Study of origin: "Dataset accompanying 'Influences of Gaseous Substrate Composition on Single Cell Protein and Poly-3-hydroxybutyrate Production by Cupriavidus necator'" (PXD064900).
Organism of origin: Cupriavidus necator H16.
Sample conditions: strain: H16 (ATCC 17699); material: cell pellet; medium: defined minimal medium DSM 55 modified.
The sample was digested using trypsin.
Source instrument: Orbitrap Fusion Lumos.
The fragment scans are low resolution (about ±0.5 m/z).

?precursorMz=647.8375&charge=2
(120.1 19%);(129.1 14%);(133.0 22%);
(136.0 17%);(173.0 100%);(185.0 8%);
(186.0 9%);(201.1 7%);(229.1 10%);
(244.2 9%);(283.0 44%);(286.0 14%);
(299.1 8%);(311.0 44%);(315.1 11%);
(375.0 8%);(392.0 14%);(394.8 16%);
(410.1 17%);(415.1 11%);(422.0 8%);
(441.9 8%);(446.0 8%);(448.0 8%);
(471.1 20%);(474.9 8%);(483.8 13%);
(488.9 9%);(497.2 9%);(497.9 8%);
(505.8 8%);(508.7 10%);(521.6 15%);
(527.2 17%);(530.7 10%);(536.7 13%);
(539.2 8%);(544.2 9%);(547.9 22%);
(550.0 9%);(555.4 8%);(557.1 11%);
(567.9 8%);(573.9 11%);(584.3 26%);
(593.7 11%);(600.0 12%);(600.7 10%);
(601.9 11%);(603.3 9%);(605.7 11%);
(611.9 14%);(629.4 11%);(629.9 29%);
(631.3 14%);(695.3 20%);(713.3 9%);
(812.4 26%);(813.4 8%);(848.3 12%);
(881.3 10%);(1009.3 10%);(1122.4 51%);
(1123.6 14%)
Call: FYVEGVEGKIPG (confident, 99%)
Formula: C61H91N13O18 | Error: -0.0 ppm | Explained intensity: 39% | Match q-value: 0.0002 | Protein match: ABC-type transporter, periplasmic component (H16_A0935, Q0KD40) | Location: 370-381 | Taxon: Cupriavidus necator | Precursor neutral mass: 1293.660 Da | Residues whose order the peaks leave open: F1-Y2, G5-V6, P11-G12
Fragment ions: y2 +PG at 173.0, y3 +I at 286.0, y5 +GK at 471.1, b2 +FY at 311.0, b3 +V at 410.1, b4 +E at 539.2, b6 +GV at 695.3, b8 +EG at 881.3, b9 +K at 1009.3, b10 +I at 1122.4, b3-H2O at 392.0, a2 at 283.0, Y immonium at 136.0, b10 isotope at 1123.6